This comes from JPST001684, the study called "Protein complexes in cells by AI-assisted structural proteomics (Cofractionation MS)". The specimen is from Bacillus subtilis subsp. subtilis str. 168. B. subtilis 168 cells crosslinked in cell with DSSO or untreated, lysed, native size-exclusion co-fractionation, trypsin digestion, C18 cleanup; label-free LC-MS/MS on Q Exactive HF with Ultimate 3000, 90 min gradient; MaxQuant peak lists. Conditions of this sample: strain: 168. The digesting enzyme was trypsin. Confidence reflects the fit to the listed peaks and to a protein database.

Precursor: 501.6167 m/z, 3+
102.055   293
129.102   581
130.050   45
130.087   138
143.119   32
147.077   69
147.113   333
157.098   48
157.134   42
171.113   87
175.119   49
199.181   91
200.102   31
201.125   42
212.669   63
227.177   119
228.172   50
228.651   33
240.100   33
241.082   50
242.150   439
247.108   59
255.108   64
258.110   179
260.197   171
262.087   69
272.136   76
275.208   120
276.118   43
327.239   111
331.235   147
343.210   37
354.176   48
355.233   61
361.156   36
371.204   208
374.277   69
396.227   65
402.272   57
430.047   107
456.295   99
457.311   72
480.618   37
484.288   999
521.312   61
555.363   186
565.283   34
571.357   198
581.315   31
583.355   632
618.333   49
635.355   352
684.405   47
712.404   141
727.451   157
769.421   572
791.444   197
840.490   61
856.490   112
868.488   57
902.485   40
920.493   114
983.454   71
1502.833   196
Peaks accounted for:
ion	m/z
b(4)	484.288
b(5)	583.355
y(1)-H2O	129.102
b(7)	769.421
y(5)	635.355
y(1)	147.113
immonium E	102.055
b(3)	371.204
y(5)-CH4SO	571.357
y(7)	791.444
parent	1502.833
a(5)	555.363
y(7)-CH4SO	727.451
b(6)	712.404
y(1)-NH3	130.087
y(2)	275.208
y(8)	920.493
y(8)-CH4SO	856.490
a(4)	456.295
b(2)	272.136
y(4)-CH4SO	457.311
int(NM(+15.99))	262.087
y(3)	374.277
y(7)^2	396.227
b(2)-NH3	255.108
a(8)	840.490
y(4)	521.312
b(8)	868.488
int(VK)	228.172
y(5)-NH3	618.333
b(3)-NH3	354.176
int(GV)	157.098
a(6)	684.405
y(8)-H2O	902.485
a(3)	343.210
int(VNM(+15.99))	361.156
b(10)^2	565.283
Call: DRVLVEGVNM(+15.99)VKK
Conf.: near certain, 99%
Mods: oxidation on M10 | Molecular formula: C64H115N19O20S | Calculated mass: 1501.8286 Da | Precursor mass error: -0.3 ppm | Protein: Large ribosomal subunit protein uL24 (rplX, P0CI78) | Residues: 31-43 | Taxon: Bacillus subtilis | Precursor neutral mass: 1501.828 Da | Residues whose order the peaks leave open: D1-R2